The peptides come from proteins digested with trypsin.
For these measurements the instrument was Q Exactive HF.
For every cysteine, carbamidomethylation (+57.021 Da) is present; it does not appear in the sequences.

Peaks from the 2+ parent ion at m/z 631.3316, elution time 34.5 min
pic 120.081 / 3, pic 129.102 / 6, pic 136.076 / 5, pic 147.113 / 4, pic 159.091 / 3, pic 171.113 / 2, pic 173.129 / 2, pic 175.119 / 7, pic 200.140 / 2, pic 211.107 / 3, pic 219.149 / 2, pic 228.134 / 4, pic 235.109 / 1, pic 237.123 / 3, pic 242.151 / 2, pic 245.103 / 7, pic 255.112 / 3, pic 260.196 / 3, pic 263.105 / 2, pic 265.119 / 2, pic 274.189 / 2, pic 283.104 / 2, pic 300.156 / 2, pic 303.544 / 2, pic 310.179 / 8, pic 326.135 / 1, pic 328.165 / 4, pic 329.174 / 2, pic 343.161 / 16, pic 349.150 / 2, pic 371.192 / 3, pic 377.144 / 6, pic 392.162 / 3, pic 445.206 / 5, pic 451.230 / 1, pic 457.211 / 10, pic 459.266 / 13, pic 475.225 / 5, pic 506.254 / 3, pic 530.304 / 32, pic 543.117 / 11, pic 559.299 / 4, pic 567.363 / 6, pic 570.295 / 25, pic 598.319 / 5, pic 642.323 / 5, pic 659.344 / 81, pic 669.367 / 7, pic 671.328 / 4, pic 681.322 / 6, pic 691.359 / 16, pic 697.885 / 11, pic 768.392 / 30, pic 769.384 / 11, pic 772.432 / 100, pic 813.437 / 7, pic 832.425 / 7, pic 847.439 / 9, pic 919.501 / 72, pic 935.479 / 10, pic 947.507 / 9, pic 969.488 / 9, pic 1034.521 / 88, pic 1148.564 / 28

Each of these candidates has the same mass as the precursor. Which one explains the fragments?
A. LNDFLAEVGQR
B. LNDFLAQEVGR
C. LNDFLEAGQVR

C, peptide LNDFLEAGQVR.

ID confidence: very high, 99%
Peak labels:
| m/z | ion |
|---|---|
| 120.081 | imm F |
| 175.119 | y1 |
| 200.140 | a2 |
| 211.107 | b2-NH3 |
| 228.134 | b2 |
| 274.189 | y2 |
| 326.135 | b3-NH3 |
| 343.161 | b3 |
| 371.192 | internal-LEAG |
| 377.144 | internal-NDF |
| 459.266 | y4 |
| 530.304 | y5 |
| 642.323 | y6-NH3 |
| 659.344 | y6 |
| 772.432 | y7 |
| 919.501 | y8 |
| 1034.521 | y9 |
| 1148.564 | y10 |